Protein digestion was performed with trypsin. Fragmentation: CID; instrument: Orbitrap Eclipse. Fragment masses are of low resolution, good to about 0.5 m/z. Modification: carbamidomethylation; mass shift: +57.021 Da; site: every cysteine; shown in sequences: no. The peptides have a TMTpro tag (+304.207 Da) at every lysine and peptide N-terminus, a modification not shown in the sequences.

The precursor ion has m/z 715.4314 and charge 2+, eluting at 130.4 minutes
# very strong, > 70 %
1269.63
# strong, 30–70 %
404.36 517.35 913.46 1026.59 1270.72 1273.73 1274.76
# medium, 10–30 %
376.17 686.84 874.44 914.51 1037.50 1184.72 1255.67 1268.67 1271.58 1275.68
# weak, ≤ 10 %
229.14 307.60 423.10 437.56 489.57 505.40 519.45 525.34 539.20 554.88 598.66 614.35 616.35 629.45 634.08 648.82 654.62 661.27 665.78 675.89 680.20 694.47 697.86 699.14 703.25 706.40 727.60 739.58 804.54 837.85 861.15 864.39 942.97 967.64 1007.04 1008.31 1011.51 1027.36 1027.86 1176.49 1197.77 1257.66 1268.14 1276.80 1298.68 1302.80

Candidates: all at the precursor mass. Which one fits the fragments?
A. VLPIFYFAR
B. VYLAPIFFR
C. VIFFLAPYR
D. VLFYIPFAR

A = VLPIFYFAR. b and y ions with a match: 11 for A, 5 for B, 5 for C and 7 for D.

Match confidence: high, 99%
Ion assignments:
- 703.25: y5+
- 913.46: y7+
- 1026.59: y8+
- 404.36: b1+
- 517.35: b2+
- 614.35: b3+
- 727.60: b4+
- 874.44: b5+
- 1037.50: b6+
- 1184.72: b7+
- 1255.67: b8+
- 229.14: y2-NH3+
- 539.20: y4-NH3+
- 376.17: y3-NH3+ or a1+
- 706.40: p-H2O++
- 914.51: y7+ iso1